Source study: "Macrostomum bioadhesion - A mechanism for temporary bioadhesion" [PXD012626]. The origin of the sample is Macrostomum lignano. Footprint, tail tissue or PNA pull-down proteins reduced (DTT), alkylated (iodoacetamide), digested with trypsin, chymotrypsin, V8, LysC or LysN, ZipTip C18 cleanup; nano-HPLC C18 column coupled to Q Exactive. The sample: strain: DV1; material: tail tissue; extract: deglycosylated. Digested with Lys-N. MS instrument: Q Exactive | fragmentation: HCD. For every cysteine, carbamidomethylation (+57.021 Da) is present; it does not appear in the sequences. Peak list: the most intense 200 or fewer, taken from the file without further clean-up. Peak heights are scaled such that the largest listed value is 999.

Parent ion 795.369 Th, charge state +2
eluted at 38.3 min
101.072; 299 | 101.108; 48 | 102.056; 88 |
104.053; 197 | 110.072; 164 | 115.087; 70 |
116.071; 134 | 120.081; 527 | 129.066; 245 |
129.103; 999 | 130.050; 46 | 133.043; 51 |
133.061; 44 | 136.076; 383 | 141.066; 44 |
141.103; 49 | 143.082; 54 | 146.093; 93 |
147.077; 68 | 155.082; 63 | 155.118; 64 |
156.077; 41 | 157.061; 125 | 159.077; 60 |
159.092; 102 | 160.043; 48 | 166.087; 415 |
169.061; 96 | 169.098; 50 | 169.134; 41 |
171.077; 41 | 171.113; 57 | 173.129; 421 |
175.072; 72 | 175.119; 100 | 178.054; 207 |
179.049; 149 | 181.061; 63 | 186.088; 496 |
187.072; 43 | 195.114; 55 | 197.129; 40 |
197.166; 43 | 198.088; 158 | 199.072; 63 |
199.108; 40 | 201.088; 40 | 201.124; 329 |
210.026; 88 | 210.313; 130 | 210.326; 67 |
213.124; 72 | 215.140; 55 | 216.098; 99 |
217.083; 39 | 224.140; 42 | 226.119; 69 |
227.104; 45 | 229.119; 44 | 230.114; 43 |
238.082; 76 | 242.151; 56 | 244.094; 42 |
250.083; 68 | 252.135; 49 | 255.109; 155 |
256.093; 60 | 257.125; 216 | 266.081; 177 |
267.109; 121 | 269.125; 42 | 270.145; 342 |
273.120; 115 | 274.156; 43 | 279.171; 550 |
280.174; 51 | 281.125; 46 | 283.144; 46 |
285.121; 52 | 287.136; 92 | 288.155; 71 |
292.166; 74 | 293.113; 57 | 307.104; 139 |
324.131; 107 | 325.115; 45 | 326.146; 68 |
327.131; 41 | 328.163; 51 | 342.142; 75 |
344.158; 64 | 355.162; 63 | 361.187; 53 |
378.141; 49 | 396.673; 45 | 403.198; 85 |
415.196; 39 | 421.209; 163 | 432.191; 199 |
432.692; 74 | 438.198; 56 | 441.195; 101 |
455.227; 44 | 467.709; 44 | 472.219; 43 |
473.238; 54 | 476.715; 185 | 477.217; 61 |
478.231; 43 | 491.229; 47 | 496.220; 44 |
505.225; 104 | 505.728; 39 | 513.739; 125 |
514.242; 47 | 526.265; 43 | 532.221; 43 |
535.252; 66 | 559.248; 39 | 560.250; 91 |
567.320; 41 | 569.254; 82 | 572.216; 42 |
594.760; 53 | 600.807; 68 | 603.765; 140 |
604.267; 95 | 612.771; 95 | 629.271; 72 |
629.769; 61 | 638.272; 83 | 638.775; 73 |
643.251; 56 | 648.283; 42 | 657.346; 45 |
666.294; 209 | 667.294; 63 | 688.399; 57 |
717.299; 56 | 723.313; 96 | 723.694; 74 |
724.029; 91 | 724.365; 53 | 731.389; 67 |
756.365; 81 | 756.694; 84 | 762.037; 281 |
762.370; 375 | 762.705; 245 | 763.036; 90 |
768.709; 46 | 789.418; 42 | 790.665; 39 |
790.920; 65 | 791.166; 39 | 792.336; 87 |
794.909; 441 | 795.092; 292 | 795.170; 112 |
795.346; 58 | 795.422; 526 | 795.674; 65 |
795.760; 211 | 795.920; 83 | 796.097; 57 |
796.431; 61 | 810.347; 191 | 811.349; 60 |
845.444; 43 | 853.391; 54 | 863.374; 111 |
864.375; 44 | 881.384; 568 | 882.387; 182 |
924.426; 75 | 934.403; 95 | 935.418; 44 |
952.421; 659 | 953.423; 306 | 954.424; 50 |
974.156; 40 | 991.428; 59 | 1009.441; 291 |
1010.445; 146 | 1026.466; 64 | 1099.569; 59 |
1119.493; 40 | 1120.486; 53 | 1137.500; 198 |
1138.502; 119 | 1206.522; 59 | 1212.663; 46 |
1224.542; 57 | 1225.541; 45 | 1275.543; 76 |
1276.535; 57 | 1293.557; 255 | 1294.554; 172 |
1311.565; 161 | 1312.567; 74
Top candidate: KYEGGMGSAAGQSSLF
ID confidence: confident
Not ruled out: nothing close
Elemental formula: C68H104N18O24S
Theoretical neutral mass: 1588.7192 Da
Matched intensity: 55%
Bonds covered: 14 of 15
Taxon: Macrostomum lignano
Termini: one end was not made by the enzyme
Order taken from the database: K1-Y2
Annotation: Imm-Q (101.072), a1 (101.108), Imm-E (102.056), Imm-M (104.053), int(AA-CO) (115.087), Imm-F (120.081), int(AG) (129.066), Imm-Y (136.076), int(SA-H2O) (141.066), int(AA) (143.082), int(SS-CO) (147.077), int(SS-H2O) (157.061), int(SA) (159.077), y1 (166.087), int(EG-H2O) (169.061), int(SL-CO) (173.129), int(SS) (175.072), int(GQ) (186.088), int(EG) (187.072), int(QS-H2O) (198.088), int(SL) (201.124), int(QS) (216.098), int(SAA) (230.114), int(EGG) (244.094), int(GQS-H2O) (255.109), int(AGQ) (257.125), int(SSL-H2O) (270.145), int(GQS) (273.120), b2-H2O (274.156), y2 (279.171), y2+i (280.174), int(GSAA) (287.136), int(SSL) (288.155), b2 (292.166), int(YE) (293.113), int(AAGQ) (328.163), int(AGQS) (344.158), b8-H2O²⁺ (396.673), b3-H2O (403.198), b3 (421.209), b9-H2O²⁺ (432.191), b9-H2O²⁺+i (432.692), b9²⁺ (441.195), b10-H2O²⁺ (467.709), b10²⁺ (476.715), b10²⁺+i (477.217), b4 (478.231), b11-H2O²⁺ (496.220), b11²⁺ (505.225), b11²⁺+i (505.728), b5 (535.252), b12-H2O²⁺ (560.250), b12²⁺ (569.254), b13-H2O²⁺ (603.765), b13-H2O²⁺+i (604.267), b13²⁺ (612.771), b6-H2O (648.283), b6 (666.294), b6+i (667.294), b7 (723.313), b8-H2O (792.336), b8 (810.347), b8+i (811.349), a9 (853.391), b9-H2O (863.374), b9-H2O+i (864.375), b9 (881.384), b9+i (882.387), a10 (924.426), b10-H2O (934.403), b10 (952.421), b10+i (953.423), b10+2i (954.424), b11-H2O (991.428), b11 (1009.441), b11+i (1010.445), b12-H2O (1119.493), b12 (1137.500), b12+i (1138.502), b13-H2O (1206.522), b13 (1224.542), b13+i (1225.541), b14-H2O (1293.557), b14-H2O+i (1294.554), b14 (1311.565), b14+i (1312.567)